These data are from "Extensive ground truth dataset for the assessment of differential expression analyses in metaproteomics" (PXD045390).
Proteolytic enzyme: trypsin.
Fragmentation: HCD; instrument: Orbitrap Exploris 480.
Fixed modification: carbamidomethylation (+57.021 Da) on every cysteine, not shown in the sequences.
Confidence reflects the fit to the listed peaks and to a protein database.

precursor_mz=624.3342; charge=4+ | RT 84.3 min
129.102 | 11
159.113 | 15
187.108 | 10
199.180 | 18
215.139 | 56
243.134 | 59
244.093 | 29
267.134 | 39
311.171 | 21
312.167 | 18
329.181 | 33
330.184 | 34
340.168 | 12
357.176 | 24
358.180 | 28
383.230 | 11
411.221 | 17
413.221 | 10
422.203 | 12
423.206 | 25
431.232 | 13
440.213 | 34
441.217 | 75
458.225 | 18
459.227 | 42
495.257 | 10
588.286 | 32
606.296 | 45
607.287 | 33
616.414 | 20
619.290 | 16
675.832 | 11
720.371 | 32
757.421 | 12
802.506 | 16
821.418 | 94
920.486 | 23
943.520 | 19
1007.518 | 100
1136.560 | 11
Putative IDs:
- INYVHHAGNSSGIVDGASVVLLGSK (confidence 60%)
Measured neutral mass: 2493.308 Da
Fragment assignments:
y1-H2O+: 129.102
y6+: 616.414
b12++: 619.290
b13++: 675.832
y8+: 802.506
Likely also present: LESVTLDM(+15.99)LGR (2+, m/z 625.33): b2+ 243.134, y5+ 607.287, y6+ 720.371, y7+ 821.418, y8+ 920.486, y9+ 1007.518, y10+ 1136.560